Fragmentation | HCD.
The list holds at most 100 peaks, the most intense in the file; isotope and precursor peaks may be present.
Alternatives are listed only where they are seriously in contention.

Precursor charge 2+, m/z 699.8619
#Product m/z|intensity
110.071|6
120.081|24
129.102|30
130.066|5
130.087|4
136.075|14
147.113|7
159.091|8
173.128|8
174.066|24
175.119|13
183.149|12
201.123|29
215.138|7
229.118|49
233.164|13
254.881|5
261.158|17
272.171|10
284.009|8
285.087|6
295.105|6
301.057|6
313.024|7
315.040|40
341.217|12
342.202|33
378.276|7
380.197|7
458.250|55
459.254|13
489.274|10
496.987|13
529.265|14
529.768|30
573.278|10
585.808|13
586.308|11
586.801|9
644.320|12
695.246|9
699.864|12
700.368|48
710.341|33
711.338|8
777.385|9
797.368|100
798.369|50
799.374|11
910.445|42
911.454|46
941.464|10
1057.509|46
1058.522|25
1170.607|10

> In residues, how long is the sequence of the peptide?
Length: 11 residues.

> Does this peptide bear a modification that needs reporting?
No, none.

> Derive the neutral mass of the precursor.
It comes to 1397.709 Da, via (m/z − 1.00728) × 2.

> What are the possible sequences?
IDIFLSHDWPR, 0.99

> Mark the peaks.
797.37: y6
458.25: y3
798.37: y6+i
229.12: b2
911.45: y7+i
1057.51: y8
910.45: y7
710.34: y5
342.20: b3
201.12: a2
120.08: immonium F
261.16: internal-IF
529.27: y8^2
233.16: internal-IF-28
175.12: y1
459.25: y3+i
585.81: y9^2
699.86: parent^2
799.37: y6+2i
586.31: y9^2+i
941.46: b8
272.17: y2
573.28: y4
1170.61: y9
489.27: b4
159.09: immonium W
110.07: immonium H

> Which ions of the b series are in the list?
b2, b3, b4 and b8.